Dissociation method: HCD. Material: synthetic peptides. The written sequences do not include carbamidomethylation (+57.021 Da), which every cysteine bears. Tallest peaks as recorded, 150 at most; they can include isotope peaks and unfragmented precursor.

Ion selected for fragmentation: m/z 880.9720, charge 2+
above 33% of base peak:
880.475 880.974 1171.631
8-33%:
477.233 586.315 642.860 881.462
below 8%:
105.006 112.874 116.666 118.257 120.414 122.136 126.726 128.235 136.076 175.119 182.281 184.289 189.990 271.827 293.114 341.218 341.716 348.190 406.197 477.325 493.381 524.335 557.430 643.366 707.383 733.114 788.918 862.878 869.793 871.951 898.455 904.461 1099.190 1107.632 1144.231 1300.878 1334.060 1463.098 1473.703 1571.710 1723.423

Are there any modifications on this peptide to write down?
Modifications to report: none.

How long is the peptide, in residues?
Number of residues: 15.

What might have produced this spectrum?
ALYELPGLQHDHIVR - 99%

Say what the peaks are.
imm Y = 136.076 | y1 = 175.119 | YE internal = 293.114 | b3 = 348.190 | LYE internal = 406.197 | b4 = 477.233 | y4 = 524.335 | y10++ = 586.315 | y11++ = 642.860 | y11++ iso1 = 643.366 | y12++ = 707.383 | y13++ = 788.918 | p++ = 880.974 | y7 = 904.461 | y10 = 1171.631

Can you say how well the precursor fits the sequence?
The error is -4.3 ppm, given a calculated m/z of 880.9758.

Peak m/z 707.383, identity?
m/z 707.383 is y12++: the last 12 residues (ELPGLQHDHIVR), charge 2+.

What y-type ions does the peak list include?
y1, y4, y7, y10, y11, y12 and y13.